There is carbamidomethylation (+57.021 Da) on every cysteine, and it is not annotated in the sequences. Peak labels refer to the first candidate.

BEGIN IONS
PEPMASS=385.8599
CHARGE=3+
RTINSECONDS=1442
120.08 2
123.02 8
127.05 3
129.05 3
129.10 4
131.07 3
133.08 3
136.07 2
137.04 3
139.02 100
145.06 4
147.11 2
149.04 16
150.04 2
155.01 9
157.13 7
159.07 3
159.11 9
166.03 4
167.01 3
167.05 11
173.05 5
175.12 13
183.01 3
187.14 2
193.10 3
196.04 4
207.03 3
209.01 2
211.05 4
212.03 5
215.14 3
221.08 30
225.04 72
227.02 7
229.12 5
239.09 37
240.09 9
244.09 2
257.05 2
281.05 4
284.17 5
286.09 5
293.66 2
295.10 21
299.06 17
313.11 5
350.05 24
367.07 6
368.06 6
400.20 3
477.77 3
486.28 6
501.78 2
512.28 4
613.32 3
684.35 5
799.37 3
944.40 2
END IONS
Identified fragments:
147.11 y1 +K
284.17 y2 +H
512.28 y4 +ID
613.32 y5 +T
684.35 y6 +A
799.37 y7 +D
400.20 y7^2+
173.05 b2 +DG
244.09 b3 +A
129.10 y1-H2O
145.06 a2
Sequence: DGAIDATIDHK [0.90]
Mods: none; Elemental formula: C48H78N14O19; Theoretical neutral mass: 1154.5568 Da; Error: +1.0 ppm; Intensity explained: 8%; Precursor neutral mass: 1154.558 Da

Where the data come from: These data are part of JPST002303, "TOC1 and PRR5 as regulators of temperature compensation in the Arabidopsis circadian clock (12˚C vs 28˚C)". Material from Arabidopsis thaliana was analysed. Enzymatic digestion was performed using trypsin. Fragmentation by HCD; spectra measured on Orbitrap Exploris 480.